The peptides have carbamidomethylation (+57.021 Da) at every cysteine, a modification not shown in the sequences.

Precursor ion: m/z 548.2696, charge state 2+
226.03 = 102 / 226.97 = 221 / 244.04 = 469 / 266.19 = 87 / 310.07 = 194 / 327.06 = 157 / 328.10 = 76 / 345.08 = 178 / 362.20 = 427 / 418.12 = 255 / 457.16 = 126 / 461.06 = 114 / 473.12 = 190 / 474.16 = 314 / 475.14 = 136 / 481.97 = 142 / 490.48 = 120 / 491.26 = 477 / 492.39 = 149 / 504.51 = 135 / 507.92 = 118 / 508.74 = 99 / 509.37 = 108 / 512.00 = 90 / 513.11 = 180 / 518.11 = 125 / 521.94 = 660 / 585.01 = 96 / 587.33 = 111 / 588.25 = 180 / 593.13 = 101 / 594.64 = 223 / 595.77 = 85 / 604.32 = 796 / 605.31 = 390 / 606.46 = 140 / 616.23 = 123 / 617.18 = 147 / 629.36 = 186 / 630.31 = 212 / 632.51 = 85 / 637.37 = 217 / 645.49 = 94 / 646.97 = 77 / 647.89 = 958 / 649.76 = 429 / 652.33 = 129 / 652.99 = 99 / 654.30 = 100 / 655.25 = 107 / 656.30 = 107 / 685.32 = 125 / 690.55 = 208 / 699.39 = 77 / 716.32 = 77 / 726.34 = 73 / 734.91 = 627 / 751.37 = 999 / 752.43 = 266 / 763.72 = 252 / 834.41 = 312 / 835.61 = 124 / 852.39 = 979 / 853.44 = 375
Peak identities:
  751.37 y_6
  852.39 y_7
  604.32 y_5
  491.26 y_4
  244.04 b_2
  362.20 y_3
  853.44 y_7 M+1
  474.16 b_4-H2O
  752.43 y_6 M+1
  226.97 b_2-NH3
  588.25 b_5-NH3
  345.08 b_3
  327.06 b_3-H2O
  492.39 y_4 M+1
  587.33 y_5-NH3 or b_5-H2O
  226.03 b_2-H2O
  716.32 b_6-H2O
Candidate sequences:
- DQTFLESQK (0.99)
Chemical formula: C47H74N12O18 | Precursor mass error: +0.2 ppm | Explained intensity: 41% | Source protein: L-2-aminoadipate reductase (lys1, P40976) | Residues: 624-632 | Observed mass: 1094.525 Da | Order taken from the database: D1-Q2, S7-K9

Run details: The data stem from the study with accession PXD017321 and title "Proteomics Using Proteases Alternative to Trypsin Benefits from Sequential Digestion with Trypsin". The sample derives from Schizosaccharomyces pombe OY26. Sample conditions: strain: oy26; material: whole cell lysate; extract: in-gel digest with AspN. For digestion, Asp-N was used. Run on LTQ Orbitrap Elite, fragmented with CID. Fragment m/z values are accurate only to about 0.5.